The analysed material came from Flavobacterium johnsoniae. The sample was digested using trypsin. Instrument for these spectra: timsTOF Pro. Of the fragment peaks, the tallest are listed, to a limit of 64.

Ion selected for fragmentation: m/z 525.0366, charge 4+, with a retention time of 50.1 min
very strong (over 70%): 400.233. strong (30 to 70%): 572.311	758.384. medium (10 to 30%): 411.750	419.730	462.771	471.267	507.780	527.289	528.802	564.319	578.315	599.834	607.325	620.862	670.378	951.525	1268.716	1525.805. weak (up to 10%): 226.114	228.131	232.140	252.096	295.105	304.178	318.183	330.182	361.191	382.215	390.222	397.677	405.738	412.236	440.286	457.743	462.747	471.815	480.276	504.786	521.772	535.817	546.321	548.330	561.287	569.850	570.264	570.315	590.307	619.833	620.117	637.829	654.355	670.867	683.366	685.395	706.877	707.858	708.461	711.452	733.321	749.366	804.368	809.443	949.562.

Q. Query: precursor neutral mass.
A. Applying (m/z − 1.00728) × 4 yields 2096.117 Da.

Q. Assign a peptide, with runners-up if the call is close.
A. ADGNRKPVIGFIAGETAPAGR
ID confidence: confident

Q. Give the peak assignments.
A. y2+ = 232.140 | IGF internal = 318.183 | b7-H2O++ = 361.191 | y4+ = 400.233 | b8++ = 419.730 | y10-H2O++ = 462.747 | y5+ = 471.267 | b10++ = 504.786 | y6+ = 572.311 | b11++ = 578.315 | b13++ = 670.378 | y14-H2O++ = 670.867 | y8+ = 758.384 | b9+ = 951.525 | b12+ = 1268.716 | b15+ = 1525.805

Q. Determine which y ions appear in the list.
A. y2, y4, y5, y6 and y8.

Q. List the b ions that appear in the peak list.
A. b8, b9, b10, b11, b12, b13 and b15.